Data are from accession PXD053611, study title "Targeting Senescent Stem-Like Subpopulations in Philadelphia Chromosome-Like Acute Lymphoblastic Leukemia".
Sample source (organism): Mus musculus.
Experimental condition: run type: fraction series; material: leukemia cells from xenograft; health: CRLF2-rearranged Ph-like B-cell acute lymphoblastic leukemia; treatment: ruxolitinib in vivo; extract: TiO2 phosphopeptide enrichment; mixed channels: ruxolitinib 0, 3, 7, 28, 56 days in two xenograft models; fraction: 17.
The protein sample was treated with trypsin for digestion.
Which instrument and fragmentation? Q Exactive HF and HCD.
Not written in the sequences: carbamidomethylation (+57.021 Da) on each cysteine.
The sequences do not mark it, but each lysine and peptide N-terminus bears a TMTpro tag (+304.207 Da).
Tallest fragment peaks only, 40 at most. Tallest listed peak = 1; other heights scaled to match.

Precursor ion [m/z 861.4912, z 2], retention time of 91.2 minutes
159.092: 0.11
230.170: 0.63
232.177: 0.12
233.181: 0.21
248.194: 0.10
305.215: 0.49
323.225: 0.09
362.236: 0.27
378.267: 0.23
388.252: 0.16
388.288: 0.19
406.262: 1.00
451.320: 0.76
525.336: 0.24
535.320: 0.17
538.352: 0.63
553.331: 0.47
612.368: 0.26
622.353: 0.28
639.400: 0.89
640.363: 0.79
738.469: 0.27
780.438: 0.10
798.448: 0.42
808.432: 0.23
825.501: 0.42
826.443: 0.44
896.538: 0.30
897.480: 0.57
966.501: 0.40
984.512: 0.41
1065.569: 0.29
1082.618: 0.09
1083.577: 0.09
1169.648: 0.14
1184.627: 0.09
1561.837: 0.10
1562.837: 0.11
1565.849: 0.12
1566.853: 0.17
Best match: TFSWASVTSK
Reliability: 99%
Modified residues: only the fixed ones
Molecular formula: C67[13C]14H126N14[15N]4O22
Mass error: +1.9 ppm
Explained intensity: 82%
Backbone bonds with an ion: 9 of 9
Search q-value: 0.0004
From protein: Ras GTPase-activating protein-binding protein 1 (G3bp1, P97855)
Assigned peaks: 406.262: b1, 639.400: y3, 640.363: b3, 451.320: y1, 538.352: y2, 897.480: b5, 305.215: intact tag, 553.331: b2, 826.443: b4, 798.448: a4, 825.501: y5, 984.512: b6, 966.501: b6-H2O, 896.538: y6, 1065.569: b7-H2O, 622.353: b3-H2O, 738.469: y4, 612.368: a3, 525.336: a2, 378.267: a1, 808.432: b4-H2O, 535.320: b2-H2O, 1169.648: y8, 159.092: immonium W, 1083.577: b7, 1082.618: y7, 1184.627: b8